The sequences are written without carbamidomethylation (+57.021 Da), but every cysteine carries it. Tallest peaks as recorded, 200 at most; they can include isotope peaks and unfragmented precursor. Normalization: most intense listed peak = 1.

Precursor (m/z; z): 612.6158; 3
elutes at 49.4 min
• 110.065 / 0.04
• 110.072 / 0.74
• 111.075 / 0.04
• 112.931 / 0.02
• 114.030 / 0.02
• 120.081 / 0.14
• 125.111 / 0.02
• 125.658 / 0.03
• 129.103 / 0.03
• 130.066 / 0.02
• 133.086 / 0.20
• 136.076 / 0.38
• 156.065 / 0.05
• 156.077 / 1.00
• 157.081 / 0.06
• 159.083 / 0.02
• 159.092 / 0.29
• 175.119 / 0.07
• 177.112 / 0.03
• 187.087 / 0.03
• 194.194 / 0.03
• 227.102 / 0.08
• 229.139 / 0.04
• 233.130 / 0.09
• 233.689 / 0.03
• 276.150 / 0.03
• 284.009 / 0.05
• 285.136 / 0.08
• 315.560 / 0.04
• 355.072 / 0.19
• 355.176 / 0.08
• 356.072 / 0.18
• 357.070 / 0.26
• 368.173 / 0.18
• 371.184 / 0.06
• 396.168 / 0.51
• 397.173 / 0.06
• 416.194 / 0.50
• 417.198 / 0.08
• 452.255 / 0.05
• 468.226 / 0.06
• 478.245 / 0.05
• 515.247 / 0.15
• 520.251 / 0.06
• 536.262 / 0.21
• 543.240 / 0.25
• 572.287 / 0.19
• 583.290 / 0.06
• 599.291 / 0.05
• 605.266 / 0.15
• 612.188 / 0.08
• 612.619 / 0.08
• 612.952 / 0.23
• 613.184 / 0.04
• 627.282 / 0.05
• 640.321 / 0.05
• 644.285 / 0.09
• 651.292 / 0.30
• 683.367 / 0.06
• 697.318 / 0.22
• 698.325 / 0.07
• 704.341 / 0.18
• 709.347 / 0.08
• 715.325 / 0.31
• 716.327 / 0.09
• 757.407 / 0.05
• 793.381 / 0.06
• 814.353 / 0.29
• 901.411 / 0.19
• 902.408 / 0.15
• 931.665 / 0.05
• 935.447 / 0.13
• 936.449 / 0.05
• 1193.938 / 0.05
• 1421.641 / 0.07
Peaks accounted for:
mz,ion
110.072,imm(H)
111.075,imm(H) M+1
120.081,imm(F)
136.076,imm(Y)
156.077,y1+
157.081,y1+ M+1
159.092,imm(W)
227.102,int(PE)
285.136,int(FH)
355.176,y6++
368.173,a3+
396.168,b3+
397.173,b3+ M+1
416.194,y3+
417.198,y3+ M+1
468.226,y8++
515.247,a4+
543.240,b4+
572.287,y5+
612.619,prec+++
644.285,b5+
697.318,b6-H2O+
698.325,b6-H2O+ M+1
709.347,y6+
715.325,b6+
716.327,b6+ M+1
901.411,b7+
902.408,b7+ M+1
935.447,y8+
936.449,y8+ M+1
Ranking: {"[Gln->pyro-Glu]-QFHFTAWPEHGVPYH": "99%"}
Modifications: cyclisation to pyroglutamate on the N-terminus; Molecular formula: C90H110N22O21; Theoretical neutral mass: 1834.8216 Da; Precursor mass error: +2.2 ppm; Protein match: Receptor-type tyrosine-protein phosphatase U (PTPRU, Q92729); Location: 1045-1059; Species: Homo sapiens; Observed mass: 1834.826 Da; Residues the ladder does not order: Q1-H3, P8-E9, G11-V12, P13-Y14

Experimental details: The sample material stems from Homo sapiens. Fragment ions were generated by HCD.